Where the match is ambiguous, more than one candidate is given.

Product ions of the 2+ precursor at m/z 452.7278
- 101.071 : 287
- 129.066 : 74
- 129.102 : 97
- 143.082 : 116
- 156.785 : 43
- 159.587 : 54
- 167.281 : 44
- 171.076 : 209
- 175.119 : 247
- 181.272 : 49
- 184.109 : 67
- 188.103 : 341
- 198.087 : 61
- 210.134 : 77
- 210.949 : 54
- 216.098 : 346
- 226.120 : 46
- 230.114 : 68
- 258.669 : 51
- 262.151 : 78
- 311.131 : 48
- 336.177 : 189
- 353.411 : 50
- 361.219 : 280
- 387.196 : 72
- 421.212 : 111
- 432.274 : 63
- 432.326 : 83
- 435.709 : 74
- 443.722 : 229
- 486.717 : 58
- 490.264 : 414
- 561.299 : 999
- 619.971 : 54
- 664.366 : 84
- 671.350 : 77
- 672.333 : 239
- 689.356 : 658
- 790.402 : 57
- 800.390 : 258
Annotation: y1 = 175.119, y2 = 262.151, y3 = 361.219, y4 = 490.264, y5 = 561.299, y6 = 689.356, y7 = 790.402, b2 = 216.098, y6-H2O = 671.350, y6-NH3 = 672.333, y6-H2O^2 = 336.177, y7-NH3^2 = 387.196, b2-H2O = 198.087, a2 = 188.103, parent-H2O^2 = 443.722, int(TQ) = 230.114, imm Q = 101.071
Likeliest peptide: NTQAEVSR, 99%
Mods: none
Formula: C35H61N13O15
Mass error: +0.0 ppm
Bond coverage: 7 of 7
From protein: Ribosomal protein S6 kinase alpha-4 (RPS6KA4, O75676)
Taxon: Homo sapiens

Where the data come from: The analysed material came from Homo sapiens. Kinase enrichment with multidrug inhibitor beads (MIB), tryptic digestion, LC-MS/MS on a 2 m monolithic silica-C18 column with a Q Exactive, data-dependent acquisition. Experimental condition: extract: multidrug inhibitor bead kinase enrichment; method: 2 m monolithic silica-C18 column, Q Exactive. Protease: trypsin. Fragment ions were generated by HCD.